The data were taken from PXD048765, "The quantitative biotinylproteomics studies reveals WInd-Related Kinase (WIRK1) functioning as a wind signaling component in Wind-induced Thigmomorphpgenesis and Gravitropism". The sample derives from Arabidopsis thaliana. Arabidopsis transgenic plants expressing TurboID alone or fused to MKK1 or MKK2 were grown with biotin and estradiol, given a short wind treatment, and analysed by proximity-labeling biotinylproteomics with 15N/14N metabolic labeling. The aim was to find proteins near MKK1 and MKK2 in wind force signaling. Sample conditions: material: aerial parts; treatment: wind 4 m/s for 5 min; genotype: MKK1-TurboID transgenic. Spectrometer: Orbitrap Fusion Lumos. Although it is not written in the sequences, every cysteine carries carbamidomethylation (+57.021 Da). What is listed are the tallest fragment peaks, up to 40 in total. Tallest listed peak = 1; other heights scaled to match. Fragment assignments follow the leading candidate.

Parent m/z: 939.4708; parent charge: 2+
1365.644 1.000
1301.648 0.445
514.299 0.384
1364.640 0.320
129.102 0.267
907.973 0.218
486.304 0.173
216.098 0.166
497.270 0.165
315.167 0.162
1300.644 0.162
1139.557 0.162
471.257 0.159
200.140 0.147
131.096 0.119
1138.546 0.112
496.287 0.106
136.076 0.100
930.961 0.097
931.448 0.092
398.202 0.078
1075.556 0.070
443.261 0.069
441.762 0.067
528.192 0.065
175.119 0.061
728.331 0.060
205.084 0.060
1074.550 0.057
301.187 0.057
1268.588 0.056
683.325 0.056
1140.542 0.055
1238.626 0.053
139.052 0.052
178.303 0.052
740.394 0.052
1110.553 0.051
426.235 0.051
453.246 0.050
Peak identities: -
Peptide call: none found